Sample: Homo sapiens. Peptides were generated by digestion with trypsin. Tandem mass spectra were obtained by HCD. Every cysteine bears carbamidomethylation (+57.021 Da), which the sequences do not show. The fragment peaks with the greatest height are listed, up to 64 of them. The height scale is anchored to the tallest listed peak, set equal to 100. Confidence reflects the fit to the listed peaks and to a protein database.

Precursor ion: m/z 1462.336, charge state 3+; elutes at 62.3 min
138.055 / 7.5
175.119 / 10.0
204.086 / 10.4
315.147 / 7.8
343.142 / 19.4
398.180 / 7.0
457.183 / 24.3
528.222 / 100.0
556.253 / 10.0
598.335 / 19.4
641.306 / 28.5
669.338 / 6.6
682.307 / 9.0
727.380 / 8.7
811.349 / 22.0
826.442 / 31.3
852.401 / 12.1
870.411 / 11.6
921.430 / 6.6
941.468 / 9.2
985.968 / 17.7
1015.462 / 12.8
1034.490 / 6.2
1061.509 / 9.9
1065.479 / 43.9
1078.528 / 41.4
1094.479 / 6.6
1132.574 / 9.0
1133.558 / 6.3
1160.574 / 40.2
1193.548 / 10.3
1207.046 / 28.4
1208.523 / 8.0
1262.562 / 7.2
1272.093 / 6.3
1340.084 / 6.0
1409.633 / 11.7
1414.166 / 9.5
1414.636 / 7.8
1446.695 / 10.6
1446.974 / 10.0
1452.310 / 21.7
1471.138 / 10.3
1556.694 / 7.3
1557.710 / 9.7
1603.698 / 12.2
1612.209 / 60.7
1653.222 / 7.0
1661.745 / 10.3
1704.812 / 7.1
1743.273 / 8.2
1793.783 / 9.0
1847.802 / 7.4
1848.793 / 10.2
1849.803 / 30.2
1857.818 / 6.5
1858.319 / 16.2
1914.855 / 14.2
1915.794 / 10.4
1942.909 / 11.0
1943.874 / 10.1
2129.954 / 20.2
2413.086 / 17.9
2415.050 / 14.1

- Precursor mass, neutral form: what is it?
  Multiplying (m/z − 1.00728) by 3 gives a neutral mass of 4383.986 Da.

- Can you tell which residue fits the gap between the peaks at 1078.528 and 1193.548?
  The observed gap, 115.020, agrees with the residue mass of aspartate (D), 115.027.

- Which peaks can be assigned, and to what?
  175.119 is y1; 398.180 is internal PWN; 528.222 is internal NFHE; 598.335 is y4; 682.307 is internal PWNFH; 727.380 is y5; 811.349 is internal PWNFHE; 826.442 is y6; 941.468 is y7; 1061.509 is y8-NH3; 1065.479 is y17^2; 1078.528 is y8; 1193.548 is y9; 1207.046 is y19^2; 1262.562 is y20-H2O^2; 1340.084 is y21^2; 1409.633 is y11; 1556.694 is y12; 1557.710 is y12 iso1; 1603.698 is y25-NH3^2; 1612.209 is y25^2; 1653.222 is y26-NH3^2; 1661.745 is y26^2; 1743.273 is y27^2; 1793.783 is y28^2; 1847.802 is y14; 1848.793 is y14 iso1; 1857.818 is y29^2; 1858.319 is y29^2 iso1; 2129.954 is y17; 2413.086 is y19

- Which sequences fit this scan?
  MAGLNAIQTYVPWNFHEPWPGQYQFSEDHDVEYFLR, near certain

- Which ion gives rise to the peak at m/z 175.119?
  m/z 175.119: y1, the last residue (R), charge 1+.

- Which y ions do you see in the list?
  y1, y4, y5, y6, y7, y8, y9, y11, y12, y14, y17, y19, y21, y25, y26, y27, y28 and y29.

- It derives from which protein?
  Beta-galactosidase (GLB1, P16278), residues 74 to 109.

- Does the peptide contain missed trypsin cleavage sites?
  None present.